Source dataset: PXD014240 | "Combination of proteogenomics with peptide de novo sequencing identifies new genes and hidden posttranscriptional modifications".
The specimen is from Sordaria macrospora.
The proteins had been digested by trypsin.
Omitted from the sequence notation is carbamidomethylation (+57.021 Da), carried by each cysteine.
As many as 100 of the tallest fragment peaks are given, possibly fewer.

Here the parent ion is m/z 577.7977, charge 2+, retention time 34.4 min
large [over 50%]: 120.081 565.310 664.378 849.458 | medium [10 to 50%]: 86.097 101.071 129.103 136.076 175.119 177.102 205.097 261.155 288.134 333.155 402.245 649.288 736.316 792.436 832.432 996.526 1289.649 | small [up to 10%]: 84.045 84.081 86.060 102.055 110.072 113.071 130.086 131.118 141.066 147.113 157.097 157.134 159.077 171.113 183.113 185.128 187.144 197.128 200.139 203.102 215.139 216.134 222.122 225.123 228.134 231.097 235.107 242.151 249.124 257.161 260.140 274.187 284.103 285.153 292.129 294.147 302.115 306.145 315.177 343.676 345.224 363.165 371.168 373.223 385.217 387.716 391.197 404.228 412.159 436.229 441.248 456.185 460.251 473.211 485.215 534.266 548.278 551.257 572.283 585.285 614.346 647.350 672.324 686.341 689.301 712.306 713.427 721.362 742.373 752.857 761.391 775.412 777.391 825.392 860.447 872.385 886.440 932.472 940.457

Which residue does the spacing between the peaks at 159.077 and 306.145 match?
The spacing of 147.068 matches phenylalanine (F), whose residue mass is 147.068.

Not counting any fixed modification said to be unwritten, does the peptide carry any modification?
No, none to report.

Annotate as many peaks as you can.
175.119 y1 +R, 274.187 y2 +V, 402.245 y3 +Q, 565.310 y4 +Y, 664.378 y5 +V, 792.436 y6 +Q, 849.458 y7 +G, 996.526 y8 +F, 159.077 b2 +GT, 306.145 b3 +F, 363.165 b4 +G, 257.161 y2-NH3, 385.217 y3-NH3, 548.278 y4-NH3, 647.350 y5-NH3, 775.412 y6-NH3, 832.432 y7-NH3, 141.066 b2-H2O, 288.134 b3-H2O, 473.211 b5-H2O, 572.283 b6-H2O, 177.102 internal-FG-CO, 200.139 internal-QV-CO, 205.097 internal-FG, 228.134 internal-QV, 249.124 internal-TF, 285.153 internal-GQV, 292.129 internal-YQ, 333.155 internal-FGQ, 391.197 internal-QVY, 84.045 immonium Q-NH3, 101.071 immonium Q, 120.081 immonium F, 136.076 immonium Y

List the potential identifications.
GTFGQVYQVR
Confidence: fairly high, 90%
Runners-up: none

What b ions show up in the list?
b2, b3 and b4.

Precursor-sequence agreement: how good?
Calc. m/z 577.8013, error -6.2 ppm.

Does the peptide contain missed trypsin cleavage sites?
Count: 0.

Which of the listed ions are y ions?
y1, y2, y3, y4, y5, y6, y7 and y8.